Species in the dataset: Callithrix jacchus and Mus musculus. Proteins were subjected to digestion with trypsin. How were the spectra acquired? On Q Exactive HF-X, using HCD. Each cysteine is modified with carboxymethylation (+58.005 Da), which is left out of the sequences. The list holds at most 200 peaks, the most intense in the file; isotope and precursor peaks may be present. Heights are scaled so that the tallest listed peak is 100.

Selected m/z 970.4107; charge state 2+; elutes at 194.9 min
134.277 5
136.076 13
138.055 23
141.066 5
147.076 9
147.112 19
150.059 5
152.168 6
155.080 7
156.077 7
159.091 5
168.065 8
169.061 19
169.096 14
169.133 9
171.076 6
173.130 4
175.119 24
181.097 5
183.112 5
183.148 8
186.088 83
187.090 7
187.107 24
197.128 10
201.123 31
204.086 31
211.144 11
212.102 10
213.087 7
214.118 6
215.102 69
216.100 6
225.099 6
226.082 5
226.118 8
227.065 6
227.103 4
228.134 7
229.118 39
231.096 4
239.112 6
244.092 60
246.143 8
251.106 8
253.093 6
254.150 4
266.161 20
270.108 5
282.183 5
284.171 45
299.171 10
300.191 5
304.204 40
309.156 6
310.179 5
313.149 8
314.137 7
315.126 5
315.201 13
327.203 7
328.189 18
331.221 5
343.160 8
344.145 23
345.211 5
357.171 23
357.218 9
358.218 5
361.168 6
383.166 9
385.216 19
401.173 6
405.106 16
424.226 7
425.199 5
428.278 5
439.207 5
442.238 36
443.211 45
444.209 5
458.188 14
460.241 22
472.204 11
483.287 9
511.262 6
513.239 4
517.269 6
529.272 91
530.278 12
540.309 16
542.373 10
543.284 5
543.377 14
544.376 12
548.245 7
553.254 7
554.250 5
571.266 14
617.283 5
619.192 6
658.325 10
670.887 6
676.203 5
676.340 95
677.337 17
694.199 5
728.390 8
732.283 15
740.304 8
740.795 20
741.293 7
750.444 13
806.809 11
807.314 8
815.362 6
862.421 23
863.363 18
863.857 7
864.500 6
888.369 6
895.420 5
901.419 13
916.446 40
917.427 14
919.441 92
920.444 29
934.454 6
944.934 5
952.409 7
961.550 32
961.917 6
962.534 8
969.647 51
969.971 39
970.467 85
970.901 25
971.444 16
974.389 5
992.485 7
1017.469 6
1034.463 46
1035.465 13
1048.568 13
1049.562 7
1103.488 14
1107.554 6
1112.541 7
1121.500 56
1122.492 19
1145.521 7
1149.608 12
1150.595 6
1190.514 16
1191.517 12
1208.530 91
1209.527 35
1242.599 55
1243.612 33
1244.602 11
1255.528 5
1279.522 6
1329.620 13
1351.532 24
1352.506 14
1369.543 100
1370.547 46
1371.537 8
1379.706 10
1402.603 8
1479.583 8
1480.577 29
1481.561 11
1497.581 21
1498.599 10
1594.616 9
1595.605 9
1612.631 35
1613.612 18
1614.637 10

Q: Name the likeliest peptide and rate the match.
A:
- VDIDQCSSDGWFSGTHK (confidence 99%)

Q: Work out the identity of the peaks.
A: 1369.543: y12, 676.340: y6, 919.441: y8, 1208.530: y11, 529.272: y5, 215.102: b2, 244.092: int DQ, 1121.500: y10, 1034.463: y9, 1370.547: y12+i, 284.171: y2, 443.211: b4, 229.118: int DI, 442.238: y4, 1209.527: y11+i, 1612.631: y14, 201.123: int DI-28, 920.444: y8+i, 1480.577: b13-18, 187.107: a2, 1351.532: y12-18, 344.145: int DID, 862.421: y7, 1497.581: y13, 266.161: y2-18, 740.795: y13-17^2, 147.112: y1, 385.216: y3, 328.189: b3, 863.363: y15^2, 1190.514: y11-18, 405.106: int DQC, 732.283: b6, 1103.488: y10-18, 1352.506: y12-17, 571.266: b5, 1035.465: y9+i, 901.419: y8-18, 530.278: y5+i, 1191.517: y11-18+i, 806.809: y14^2, 472.204: int DIDQ, 1481.561: b13-17, 658.325: y6-18, 1595.605: y14-18+i, 383.166: int SGTH, 1594.616: y14-18, 1479.583: y13-18, 807.314: y14^2+i, 740.304: y13-18^2, 553.254: b5-18, 424.226: y4-18, 741.293: y13-17^2+i, 511.262: y5-18, 239.112: int TH, 554.250: b5-17, 300.191: a3, 159.091: imm W, 310.179: b3-18, 425.199: b4-18

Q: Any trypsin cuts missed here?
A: No.

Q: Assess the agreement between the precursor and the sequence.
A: With a calculated m/z of 970.4100, the error comes to +0.7 ppm.

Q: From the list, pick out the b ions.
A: b2, b3, b4, b5 and b6.

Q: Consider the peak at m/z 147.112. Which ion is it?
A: The peak at m/z 147.112 comes from y1, that is, the last residue (K), charge 1+.